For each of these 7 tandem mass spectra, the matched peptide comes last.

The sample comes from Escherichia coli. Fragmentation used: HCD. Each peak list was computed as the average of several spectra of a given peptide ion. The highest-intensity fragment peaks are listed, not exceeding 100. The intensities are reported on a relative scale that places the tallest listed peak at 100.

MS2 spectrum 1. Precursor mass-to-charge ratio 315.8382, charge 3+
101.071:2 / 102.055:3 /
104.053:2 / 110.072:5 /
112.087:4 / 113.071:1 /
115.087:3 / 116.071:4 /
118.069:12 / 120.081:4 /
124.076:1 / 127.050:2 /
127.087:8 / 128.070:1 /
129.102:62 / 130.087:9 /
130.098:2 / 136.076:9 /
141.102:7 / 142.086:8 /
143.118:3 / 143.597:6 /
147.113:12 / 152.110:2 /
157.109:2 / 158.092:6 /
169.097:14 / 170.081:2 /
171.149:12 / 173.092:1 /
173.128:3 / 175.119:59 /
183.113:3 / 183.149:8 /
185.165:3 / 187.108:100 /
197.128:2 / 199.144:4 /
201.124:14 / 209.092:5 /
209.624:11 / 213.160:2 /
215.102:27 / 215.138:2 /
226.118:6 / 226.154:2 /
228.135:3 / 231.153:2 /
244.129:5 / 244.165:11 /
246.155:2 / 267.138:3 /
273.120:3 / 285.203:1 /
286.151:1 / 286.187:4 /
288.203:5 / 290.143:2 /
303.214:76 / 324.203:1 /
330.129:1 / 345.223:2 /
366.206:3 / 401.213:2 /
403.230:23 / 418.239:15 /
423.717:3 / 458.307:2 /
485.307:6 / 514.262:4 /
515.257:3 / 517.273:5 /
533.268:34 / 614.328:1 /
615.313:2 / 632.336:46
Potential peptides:
1) VDVVDDKR, very high, 99%
Peak annotations:
| m/z | ion |
|---|---|
| 175.119 | y1 |
| 303.214 | y2 |
| 152.110 | y2^2+ |
| 418.239 | y3 |
| 209.624 | y3^2+ |
| 533.268 | y4 |
| 267.138 | y4^2+ |
| 632.336 | y5 |
| 366.206 | y6^2+ |
| 423.717 | y7^2+ |
| 215.102 | b2 |
| 157.109 | y1-H2O |
| 158.092 | y1-NH3 |
| 285.203 | y2-H2O |
| 143.597 | y2-NH3^2+ |
| 401.213 | y3-NH3 |
| 515.257 | y4-H2O |
| 614.328 | y5-H2O |
| 615.313 | y5-NH3 |
| 187.108 | a2 |
| 171.149 | VV-CO internal |
| 199.144 | VV internal |
| 244.129 | DK internal |
| 330.129 | VDD internal |
| 112.087 | R-NH3 immonium |

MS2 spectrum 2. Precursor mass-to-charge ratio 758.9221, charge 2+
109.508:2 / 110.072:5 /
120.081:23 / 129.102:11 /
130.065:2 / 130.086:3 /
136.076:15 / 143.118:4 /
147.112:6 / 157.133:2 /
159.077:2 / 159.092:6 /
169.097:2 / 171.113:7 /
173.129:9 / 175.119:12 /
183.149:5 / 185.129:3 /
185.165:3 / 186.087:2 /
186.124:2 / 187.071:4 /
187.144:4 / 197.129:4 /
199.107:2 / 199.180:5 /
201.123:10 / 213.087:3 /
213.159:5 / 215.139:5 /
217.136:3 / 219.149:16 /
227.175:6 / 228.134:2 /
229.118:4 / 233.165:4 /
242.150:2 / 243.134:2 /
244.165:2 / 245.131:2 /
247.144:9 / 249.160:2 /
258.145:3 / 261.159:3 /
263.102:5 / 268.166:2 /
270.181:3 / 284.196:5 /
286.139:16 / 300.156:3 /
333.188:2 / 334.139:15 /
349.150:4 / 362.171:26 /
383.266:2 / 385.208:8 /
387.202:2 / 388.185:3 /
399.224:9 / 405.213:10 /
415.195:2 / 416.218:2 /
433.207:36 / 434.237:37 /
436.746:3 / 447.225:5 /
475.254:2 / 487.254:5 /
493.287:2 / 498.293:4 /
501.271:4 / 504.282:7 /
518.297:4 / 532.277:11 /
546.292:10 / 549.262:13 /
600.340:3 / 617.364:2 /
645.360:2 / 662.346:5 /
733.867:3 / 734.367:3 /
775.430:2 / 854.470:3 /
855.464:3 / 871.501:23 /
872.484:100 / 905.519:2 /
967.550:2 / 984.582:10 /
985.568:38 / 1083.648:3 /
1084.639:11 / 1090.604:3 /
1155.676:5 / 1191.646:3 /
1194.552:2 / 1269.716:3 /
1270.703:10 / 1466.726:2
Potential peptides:
1) VFDAVLPLLN[+0.9840]TSAR, very high, 99%
Peak annotations:
| m/z | ion |
|---|---|
| 175.119 | y1 |
| 333.188 | y3 |
| 434.237 | y4 |
| 549.262 | y5 |
| 662.346 | y6 |
| 775.430 | y7 |
| 872.484 | y8 |
| 436.746 | y8^2+ |
| 985.568 | y9 |
| 493.287 | y9^2+ |
| 1084.639 | y10 |
| 1155.676 | y11 |
| 1270.703 | y12 |
| 247.144 | b2 |
| 362.171 | b3 |
| 433.207 | b4 |
| 532.277 | b5 |
| 645.360 | b6 |
| 416.218 | y4-H2O |
| 854.470 | y8-H2O |
| 967.550 | y9-H2O |
| 415.195 | b4-H2O |
| 219.149 | a2 |
| 405.213 | a4 |
| 504.282 | a5 |
| 617.364 | a6 |
| 143.118 | AV-CO internal |
| 159.077 | SA internal |
| 171.113 | AV internal |
| 185.165 | VL-CO internal |
| 187.071 | DA internal |
| 199.180 | LL-CO internal |
| 201.123 | LN[+0.9840]-CO internal |
| 213.159 | VL internal |
| 227.175 | LL internal |
| 229.118 | LN[+0.9840] internal |
| 263.102 | FD internal |
| 284.196 | AVL internal |
| 286.139 | DAV internal |
| 334.139 | FDA internal |
| 399.224 | DAVL internal |
| 120.081 | F immonium |
| 855.464 | y8-H2O iso1 |

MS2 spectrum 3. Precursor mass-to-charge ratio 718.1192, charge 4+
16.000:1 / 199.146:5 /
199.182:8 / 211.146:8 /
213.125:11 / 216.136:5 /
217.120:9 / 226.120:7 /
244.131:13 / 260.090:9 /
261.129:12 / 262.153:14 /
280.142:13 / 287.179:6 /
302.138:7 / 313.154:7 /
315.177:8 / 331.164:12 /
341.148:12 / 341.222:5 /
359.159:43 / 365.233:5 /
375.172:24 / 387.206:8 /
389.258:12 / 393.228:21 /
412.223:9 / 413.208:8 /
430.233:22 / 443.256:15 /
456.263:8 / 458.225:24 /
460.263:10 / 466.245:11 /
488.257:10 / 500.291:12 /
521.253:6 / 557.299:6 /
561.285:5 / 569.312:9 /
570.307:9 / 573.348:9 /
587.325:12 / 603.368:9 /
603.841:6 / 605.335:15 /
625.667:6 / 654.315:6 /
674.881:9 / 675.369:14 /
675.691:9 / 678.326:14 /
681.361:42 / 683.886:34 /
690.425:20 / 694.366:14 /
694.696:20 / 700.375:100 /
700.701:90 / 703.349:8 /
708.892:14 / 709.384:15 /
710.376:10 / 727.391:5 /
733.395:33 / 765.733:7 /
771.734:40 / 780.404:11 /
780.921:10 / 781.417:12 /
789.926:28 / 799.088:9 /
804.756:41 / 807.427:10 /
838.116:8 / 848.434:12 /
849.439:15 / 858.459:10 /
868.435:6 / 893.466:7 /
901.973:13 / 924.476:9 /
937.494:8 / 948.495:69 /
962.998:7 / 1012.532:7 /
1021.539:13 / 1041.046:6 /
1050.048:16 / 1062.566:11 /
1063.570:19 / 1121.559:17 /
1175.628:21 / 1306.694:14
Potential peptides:
1) VGSDVVDVGPAASHPDARPVSPADEIRR, very high, 99%
Peak annotations:
| m/z | ion |
|---|---|
| 573.348 | y4 |
| 287.179 | y4^2+ |
| 683.886 | y12^2+ |
| 456.263 | y12^3+ |
| 789.926 | y14^2+ |
| 858.459 | y15^2+ |
| 901.973 | y16^2+ |
| 937.494 | y17^2+ |
| 1021.539 | y19^2+ |
| 681.361 | y19^3+ |
| 1050.048 | y20^2+ |
| 700.375 | y20^3+ |
| 733.395 | y21^3+ |
| 771.734 | y22^3+ |
| 804.756 | y23^3+ |
| 244.131 | b3 |
| 359.159 | b4 |
| 458.225 | b5 |
| 557.299 | b6 |
| 674.881 | y12-H2O^2+ |
| 675.369 | y12-NH3^2+ |
| 780.921 | y14-H2O^2+ |
| 781.417 | y14-NH3^2+ |
| 893.466 | y16-NH3^2+ |
| 1012.532 | y19-H2O^2+ |
| 1041.046 | y20-H2O^2+ |
| 226.120 | b3-H2O |
| 341.148 | b4-H2O |
| 654.315 | b7-H2O |
| 216.136 | a3 |
| 331.164 | a4 |
| 430.233 | a5 |
| 199.146 | VV internal |
| 260.090 | GSD internal |
| 302.138 | SDV internal |
| 561.285 | PAASHP internal |
| 700.701 | y20^3+ iso1 |

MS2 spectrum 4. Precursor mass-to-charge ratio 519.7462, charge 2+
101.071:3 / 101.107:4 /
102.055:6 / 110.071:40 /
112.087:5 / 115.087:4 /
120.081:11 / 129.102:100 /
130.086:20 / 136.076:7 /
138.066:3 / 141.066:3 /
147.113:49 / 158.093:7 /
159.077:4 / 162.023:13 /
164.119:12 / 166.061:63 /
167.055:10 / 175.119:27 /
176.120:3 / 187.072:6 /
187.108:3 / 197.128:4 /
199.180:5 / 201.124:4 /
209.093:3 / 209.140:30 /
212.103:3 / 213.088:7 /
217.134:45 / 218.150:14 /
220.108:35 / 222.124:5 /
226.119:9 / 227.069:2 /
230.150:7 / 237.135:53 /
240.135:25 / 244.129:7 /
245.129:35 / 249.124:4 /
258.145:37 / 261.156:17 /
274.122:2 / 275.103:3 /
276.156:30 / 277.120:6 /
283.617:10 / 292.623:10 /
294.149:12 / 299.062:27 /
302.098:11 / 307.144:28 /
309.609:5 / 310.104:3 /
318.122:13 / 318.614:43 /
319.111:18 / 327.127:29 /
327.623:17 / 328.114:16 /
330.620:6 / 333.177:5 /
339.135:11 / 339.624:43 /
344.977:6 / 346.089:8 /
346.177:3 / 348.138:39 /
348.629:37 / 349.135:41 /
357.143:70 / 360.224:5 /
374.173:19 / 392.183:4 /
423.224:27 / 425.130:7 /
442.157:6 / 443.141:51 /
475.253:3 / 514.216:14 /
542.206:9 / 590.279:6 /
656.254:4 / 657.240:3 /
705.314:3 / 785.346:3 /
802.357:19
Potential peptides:
1) VHPN[+0.9840]DDVNK, very high, 99%
Peak annotations:
| m/z | ion |
|---|---|
| 147.113 | y1 |
| 261.156 | y2 |
| 360.224 | y3 |
| 475.253 | y4 |
| 590.279 | y5 |
| 802.357 | y7 |
| 237.135 | b2 |
| 129.102 | y1-H2O |
| 130.086 | y1-NH3 |
| 244.129 | y2-NH3 |
| 209.140 | a2 |
| 101.107 | K immonium |
| 110.071 | H immonium |

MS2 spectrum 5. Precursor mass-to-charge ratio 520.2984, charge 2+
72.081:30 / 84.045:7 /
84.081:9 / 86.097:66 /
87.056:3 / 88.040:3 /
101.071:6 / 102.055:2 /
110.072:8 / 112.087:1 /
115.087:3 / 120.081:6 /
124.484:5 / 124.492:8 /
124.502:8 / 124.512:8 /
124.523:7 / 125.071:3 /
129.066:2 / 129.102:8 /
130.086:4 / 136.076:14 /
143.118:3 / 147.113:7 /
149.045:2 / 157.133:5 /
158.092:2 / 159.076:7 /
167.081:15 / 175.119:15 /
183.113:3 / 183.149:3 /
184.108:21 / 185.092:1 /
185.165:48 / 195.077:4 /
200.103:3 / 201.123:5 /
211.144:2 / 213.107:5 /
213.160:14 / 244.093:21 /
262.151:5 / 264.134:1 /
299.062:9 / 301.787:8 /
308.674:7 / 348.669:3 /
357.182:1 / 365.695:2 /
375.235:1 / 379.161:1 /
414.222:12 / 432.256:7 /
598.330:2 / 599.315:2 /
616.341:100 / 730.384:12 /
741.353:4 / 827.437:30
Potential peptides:
1) VLPNPSGLSR, very high, 99%
Peak annotations:
| m/z | ion |
|---|---|
| 175.119 | y1 |
| 262.151 | y2 |
| 375.235 | y3 |
| 432.256 | y4 |
| 616.341 | y6 |
| 308.674 | y6^2+ |
| 730.384 | y7 |
| 365.695 | y7^2+ |
| 827.437 | y8 |
| 414.222 | y8^2+ |
| 213.160 | b2 |
| 158.092 | y1-NH3 |
| 598.330 | y6-H2O |
| 599.315 | y6-NH3 |
| 357.182 | y7-NH3^2+ |
| 185.165 | a2 |
| 167.081 | PS-H2O internal |
| 183.113 | LS-H2O internal |
| 183.149 | LP-CO internal |
| 185.092 | PS internal |
| 201.123 | LS internal |
| 211.144 | LP internal |
| 72.081 | V immonium |
| 86.097 | L/I immonium |
| 87.056 | N immonium |
| 112.087 | R-NH3 immonium |

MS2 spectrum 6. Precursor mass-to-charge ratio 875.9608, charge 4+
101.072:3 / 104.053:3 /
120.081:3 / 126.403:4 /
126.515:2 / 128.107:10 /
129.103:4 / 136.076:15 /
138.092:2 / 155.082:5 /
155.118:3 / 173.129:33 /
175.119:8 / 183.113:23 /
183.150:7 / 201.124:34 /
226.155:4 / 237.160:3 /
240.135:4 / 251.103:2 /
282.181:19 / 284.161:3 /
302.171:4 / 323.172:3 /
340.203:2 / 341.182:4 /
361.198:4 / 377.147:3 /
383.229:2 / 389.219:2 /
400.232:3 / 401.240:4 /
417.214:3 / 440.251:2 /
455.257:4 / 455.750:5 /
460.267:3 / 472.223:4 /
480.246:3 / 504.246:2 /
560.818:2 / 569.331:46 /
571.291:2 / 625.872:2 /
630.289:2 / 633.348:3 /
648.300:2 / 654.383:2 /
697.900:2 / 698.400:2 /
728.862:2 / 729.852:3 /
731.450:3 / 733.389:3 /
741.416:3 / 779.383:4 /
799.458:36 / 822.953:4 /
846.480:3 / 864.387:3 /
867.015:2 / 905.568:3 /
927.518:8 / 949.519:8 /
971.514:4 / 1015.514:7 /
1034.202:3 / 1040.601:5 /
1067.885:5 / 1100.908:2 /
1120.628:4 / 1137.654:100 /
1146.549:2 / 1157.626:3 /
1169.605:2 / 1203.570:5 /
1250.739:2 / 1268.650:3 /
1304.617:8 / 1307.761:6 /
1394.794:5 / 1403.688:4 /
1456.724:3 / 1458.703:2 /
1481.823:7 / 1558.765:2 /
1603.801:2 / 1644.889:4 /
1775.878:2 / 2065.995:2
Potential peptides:
1) VTVTGMGMVMRPITEPGVYSSGIPLQPNKVWR, very high, 99%
Peak annotations:
| m/z | ion |
|---|---|
| 175.119 | y1 |
| 361.198 | y2 |
| 460.267 | y3 |
| 799.458 | y6 |
| 400.232 | y6^2+ |
| 927.518 | y7 |
| 1040.601 | y8 |
| 1137.654 | y9 |
| 569.331 | y9^2+ |
| 1250.739 | y10 |
| 625.872 | y10^2+ |
| 1307.761 | y11 |
| 654.383 | y11^2+ |
| 1394.794 | y12 |
| 697.900 | y12^2+ |
| 1481.823 | y13 |
| 741.416 | y13^2+ |
| 1644.889 | y14 |
| 822.953 | y14^2+ |
| 949.519 | y17^2+ |
| 633.348 | y17^3+ |
| 971.514 | y26^3+ |
| 1034.202 | y28^3+ |
| 1067.885 | y29^3+ |
| 1100.908 | y30^3+ |
| 201.124 | b2 |
| 401.240 | b4 |
| 1603.801 | b15 |
| 455.750 | y7-NH3^2+ |
| 1120.628 | y9-NH3 |
| 560.818 | y9-NH3^2+ |
| 183.113 | b2-H2O |
| 282.181 | b3-H2O |
| 383.229 | b4-H2O |
| 440.251 | b5-H2O |
| 571.291 | b6-H2O |
| 1146.549 | b11-NH3 |
| 173.129 | a2 |
| 155.082 | PG internal |
| 251.103 | YS internal |
| 284.161 | TVT-H2O internal |
| 302.171 | TVT internal |
| 340.203 | PNK internal |
| 417.214 | PGVY internal |
| 504.246 | PGVYS internal |
| 101.072 | Q immonium |
| 104.053 | M immonium |
| 136.076 | Y immonium |
| 698.400 | y12^2+ iso1 |

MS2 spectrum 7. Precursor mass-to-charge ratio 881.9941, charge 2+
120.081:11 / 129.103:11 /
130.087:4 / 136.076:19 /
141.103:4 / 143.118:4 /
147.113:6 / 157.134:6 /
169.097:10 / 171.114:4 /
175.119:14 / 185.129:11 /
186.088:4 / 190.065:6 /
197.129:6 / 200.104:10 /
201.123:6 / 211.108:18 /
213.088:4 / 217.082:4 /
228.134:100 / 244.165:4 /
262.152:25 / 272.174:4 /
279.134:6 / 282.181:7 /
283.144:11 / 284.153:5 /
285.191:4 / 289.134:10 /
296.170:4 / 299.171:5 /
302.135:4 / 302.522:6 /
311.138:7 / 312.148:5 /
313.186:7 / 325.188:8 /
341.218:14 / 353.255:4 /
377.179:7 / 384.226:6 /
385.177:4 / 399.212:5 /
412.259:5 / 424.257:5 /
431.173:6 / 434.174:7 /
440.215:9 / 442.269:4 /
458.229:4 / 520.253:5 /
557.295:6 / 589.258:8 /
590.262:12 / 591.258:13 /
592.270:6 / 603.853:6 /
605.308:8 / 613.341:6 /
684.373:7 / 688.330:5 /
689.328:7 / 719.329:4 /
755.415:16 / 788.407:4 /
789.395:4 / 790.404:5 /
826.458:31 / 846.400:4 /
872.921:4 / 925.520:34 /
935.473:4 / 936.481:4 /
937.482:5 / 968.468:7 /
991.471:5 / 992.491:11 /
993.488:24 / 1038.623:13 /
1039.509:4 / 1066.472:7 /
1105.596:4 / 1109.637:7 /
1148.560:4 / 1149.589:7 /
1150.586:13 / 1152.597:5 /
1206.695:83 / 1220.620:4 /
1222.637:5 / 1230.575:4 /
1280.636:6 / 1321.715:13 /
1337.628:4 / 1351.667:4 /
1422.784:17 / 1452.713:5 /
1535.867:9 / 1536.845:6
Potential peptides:
1) VQITDPAIVAAATLSHR, very high, 99%
Peak annotations:
| m/z | ion |
|---|---|
| 175.119 | y1 |
| 399.212 | y3 |
| 613.341 | y5 |
| 684.373 | y6 |
| 755.415 | y7 |
| 826.458 | y8 |
| 925.520 | y9 |
| 1038.623 | y10 |
| 1109.637 | y11 |
| 1206.695 | y12 |
| 603.853 | y12^2+ |
| 1321.715 | y13 |
| 1422.784 | y14 |
| 1535.867 | y15 |
| 228.134 | b2 |
| 341.218 | b3 |
| 442.269 | b4 |
| 557.295 | b5 |
| 211.108 | b2-NH3 |
| 424.257 | b4-H2O |
| 141.103 | PA-CO internal |
| 143.118 | VA-CO internal |
| 157.134 | AI-CO internal |
| 169.097 | PA internal |
| 171.114 | VA internal |
| 185.129 | AI internal |
| 201.123 | LS internal |
| 213.088 | DP internal |
| 217.082 | TD internal |
| 282.181 | PAI internal |
| 313.186 | VAAA internal |
| 385.177 | TDPA internal |
| 458.229 | QITD internal |
| 1536.845 | y15 iso1 |